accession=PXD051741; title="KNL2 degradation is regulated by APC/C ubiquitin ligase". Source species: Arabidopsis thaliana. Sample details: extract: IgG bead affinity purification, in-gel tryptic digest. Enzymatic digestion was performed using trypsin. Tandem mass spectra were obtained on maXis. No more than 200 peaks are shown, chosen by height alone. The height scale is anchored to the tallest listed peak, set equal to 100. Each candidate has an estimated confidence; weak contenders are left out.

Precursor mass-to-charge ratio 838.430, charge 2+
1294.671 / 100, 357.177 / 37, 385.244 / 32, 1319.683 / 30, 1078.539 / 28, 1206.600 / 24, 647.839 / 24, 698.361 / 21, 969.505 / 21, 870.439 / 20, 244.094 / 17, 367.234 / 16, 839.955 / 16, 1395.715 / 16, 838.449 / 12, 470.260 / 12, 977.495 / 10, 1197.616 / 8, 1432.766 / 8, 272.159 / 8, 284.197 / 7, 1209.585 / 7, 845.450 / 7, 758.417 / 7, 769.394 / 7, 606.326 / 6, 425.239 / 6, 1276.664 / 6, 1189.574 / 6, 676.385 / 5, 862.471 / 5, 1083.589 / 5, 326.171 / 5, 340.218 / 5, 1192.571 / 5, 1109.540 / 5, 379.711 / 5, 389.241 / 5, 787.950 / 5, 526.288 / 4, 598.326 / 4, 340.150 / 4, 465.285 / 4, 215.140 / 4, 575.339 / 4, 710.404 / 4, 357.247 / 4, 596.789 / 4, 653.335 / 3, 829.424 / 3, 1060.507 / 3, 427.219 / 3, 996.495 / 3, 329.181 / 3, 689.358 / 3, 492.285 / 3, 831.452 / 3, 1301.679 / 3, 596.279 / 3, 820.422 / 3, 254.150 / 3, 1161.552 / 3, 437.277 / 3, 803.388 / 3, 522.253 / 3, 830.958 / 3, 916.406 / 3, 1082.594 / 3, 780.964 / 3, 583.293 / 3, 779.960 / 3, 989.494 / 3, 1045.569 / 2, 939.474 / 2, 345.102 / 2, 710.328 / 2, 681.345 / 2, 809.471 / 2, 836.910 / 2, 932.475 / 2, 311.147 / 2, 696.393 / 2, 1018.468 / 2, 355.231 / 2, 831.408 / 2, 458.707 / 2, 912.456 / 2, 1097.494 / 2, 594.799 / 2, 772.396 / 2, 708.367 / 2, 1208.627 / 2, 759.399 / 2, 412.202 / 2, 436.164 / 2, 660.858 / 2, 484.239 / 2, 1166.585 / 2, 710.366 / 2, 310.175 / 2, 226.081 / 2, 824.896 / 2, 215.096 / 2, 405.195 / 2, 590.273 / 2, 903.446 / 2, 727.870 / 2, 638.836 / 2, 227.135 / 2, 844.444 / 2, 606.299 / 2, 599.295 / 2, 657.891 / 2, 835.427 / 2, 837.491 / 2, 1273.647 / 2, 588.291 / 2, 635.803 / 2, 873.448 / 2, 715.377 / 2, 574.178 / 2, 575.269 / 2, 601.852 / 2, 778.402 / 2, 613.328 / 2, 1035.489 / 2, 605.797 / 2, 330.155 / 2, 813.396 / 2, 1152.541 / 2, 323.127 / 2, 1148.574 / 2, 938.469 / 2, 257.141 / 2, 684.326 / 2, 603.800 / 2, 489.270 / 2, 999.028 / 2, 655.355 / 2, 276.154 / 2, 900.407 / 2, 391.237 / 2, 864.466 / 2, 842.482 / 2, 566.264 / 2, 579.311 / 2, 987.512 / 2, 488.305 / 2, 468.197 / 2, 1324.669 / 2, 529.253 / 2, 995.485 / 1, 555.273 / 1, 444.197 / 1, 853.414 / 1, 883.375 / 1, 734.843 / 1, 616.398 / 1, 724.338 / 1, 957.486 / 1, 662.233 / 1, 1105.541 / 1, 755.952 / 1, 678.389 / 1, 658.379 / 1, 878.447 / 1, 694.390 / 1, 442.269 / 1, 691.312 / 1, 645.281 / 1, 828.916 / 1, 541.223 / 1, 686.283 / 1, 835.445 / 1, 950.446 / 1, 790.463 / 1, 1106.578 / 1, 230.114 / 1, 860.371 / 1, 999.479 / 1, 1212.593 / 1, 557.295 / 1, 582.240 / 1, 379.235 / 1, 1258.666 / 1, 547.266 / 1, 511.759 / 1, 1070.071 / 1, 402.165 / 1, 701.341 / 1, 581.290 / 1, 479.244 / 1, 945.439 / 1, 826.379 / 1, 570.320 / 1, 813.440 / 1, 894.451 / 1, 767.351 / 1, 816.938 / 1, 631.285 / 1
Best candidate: NEILQTDWTSVIEK
Chance of being right: 99%
Modified residues: none; Chemical formula: C74H118N18O26; Calculated mass: 1674.8465 Da; Matched intensity: 26%; Cleavages seen: 11 of 13; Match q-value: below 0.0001; Neutral mass: 1674.845 Da
Peak assignments:
m/z 226.081: b2-H2O
m/z 244.094: b2
m/z 276.154: y2
m/z 329.181: a3
m/z 340.150: b3-NH3
m/z 357.177: b3
m/z 389.241: y3
m/z 442.269: a4
m/z 470.260: b4
m/z 488.305: y4
m/z 570.320: a5
m/z 575.339: y5
m/z 581.290: b5-NH3
m/z 594.799: y10-H2O^2
m/z 598.326: b5
m/z 603.800: y10^2
m/z 658.379: y6-H2O
m/z 676.385: y6
m/z 708.367: y12-NH3^2
m/z 772.396: y13-H2O^2
m/z 829.424: prec-H2O^2
m/z 862.471: y7
m/z 977.495: y8
m/z 1078.539: y9
m/z 1189.574: y10-NH3
m/z 1206.600: y10
m/z 1301.679: y11-H2O
m/z 1319.683: y11
m/z 1432.766: y12